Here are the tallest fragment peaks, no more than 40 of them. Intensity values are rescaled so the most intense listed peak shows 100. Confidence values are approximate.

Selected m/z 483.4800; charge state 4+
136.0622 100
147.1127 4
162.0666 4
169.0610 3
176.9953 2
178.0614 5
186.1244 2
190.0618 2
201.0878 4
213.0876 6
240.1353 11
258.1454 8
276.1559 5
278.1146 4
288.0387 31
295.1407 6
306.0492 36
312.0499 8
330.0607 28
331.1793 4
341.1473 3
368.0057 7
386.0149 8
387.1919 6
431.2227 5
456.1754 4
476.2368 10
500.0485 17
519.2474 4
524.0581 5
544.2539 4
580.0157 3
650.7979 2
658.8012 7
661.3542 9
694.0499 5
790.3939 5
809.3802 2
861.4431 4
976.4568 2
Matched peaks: 147.11 = y1, 276.16 = y2, 476.24 = y4, 661.35 = y6, 331.18 = y6^2, 790.39 = y7, 861.44 = y8, 431.22 = y8^2, 976.46 = y9, 658.80 = y12^2, 258.15 = y2-H2O, 387.19 = y3-H2O, 544.25 = y10-NH3^2, 341.15 = b3-NH3, 809.38 = b7-H2O, 456.18 = PDQD internal
Interpretation: (carb)-EGKEKPDQDAEGKAEEK
Confidence in the match: very high
Chemical formula: C78H127N23O34 | Precursor error: -0.4 ppm | Intensity explained: 22% | Cleavages seen: 8 of 16 | Neutral mass: 1929.891 Da

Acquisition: The sample is from Homo sapiens. Recorded for this sample: method: shotgun proteomics, Q Exactive. Digest: trypsin. Precursors were fragmented using HCD.